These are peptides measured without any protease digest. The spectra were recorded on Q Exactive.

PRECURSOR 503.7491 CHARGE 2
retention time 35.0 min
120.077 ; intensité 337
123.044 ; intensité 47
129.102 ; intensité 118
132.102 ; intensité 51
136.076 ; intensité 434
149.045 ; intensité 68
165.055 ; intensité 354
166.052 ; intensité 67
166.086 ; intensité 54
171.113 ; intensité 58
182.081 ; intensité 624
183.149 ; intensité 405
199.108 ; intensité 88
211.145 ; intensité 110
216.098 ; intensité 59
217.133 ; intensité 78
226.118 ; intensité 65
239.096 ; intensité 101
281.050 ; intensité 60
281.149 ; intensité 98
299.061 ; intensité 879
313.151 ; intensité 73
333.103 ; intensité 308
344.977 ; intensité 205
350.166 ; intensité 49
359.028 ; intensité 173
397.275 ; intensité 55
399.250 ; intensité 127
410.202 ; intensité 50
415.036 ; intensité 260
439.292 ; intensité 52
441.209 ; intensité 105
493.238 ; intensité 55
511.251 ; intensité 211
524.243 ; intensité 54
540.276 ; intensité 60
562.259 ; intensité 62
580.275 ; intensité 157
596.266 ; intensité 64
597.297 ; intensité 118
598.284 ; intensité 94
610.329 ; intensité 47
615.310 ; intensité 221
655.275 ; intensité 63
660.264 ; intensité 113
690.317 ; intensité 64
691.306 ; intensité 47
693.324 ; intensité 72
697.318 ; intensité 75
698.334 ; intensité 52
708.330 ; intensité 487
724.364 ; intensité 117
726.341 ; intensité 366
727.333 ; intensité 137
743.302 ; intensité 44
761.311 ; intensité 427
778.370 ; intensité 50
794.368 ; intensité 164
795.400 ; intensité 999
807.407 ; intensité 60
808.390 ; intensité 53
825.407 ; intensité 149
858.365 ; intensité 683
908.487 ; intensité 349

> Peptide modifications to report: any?
The answer is no.

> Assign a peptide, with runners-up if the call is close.
TPSPGASQVY
P(correct): 0.99
Not ruled out: none

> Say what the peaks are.
136.08 immonium Y | 171.11 a(2) | 182.08 y(1) | 199.11 b(2) | 216.10 internal GAS | 226.12 internal PGA | 281.15 y(2) | 313.15 internal SPGA | 410.20 internal PSPGA | 441.21 internal PGASQ | 493.24 b(6)-H2O | 511.25 b(6) | 540.28 internal PGASQV | 580.28 b(7)-H2O | 598.28 b(7) | 708.33 b(8)-H2O | 726.34 b(8) | 807.41 b(9)-H2O | 808.39 y(8) | 825.41 b(9)

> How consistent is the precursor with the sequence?
The calculated m/z comes out at 503.7456, for an error of +6.9 ppm.